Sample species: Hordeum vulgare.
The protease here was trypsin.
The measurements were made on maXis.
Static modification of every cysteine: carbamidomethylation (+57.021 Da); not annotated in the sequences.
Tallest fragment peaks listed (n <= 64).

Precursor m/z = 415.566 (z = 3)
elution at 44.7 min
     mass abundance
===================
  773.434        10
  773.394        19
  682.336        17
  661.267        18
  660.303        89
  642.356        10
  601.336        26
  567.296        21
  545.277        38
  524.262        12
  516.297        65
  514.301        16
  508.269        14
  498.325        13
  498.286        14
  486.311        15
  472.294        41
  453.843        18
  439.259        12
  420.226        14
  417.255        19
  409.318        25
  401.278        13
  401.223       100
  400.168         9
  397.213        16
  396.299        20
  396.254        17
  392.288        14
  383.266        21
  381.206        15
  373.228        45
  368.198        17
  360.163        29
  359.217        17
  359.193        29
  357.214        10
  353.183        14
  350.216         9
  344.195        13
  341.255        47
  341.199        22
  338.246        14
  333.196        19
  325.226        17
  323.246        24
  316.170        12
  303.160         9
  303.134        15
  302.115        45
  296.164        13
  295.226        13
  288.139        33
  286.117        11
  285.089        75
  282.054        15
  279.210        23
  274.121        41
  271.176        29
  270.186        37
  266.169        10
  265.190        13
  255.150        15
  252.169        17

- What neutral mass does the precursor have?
  The neutral mass is 1243.676 Da, from (m/z − 1.00728) × 3.

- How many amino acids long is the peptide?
  Its length is 10 residues.

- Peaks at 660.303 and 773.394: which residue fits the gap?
  A difference of 113.091 is observed; it matches leucine or isoleucine (L/I), residue mass 113.084.

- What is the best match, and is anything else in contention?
  VKIMLDWDPK
Certainty: 99%

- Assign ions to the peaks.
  [(323.246, "b3-H2O"), (341.255, "b3"), (359.193, "y3"), (472.294, "b4"), (545.277, "y4"), (660.303, "y5"), (773.394, "y6")]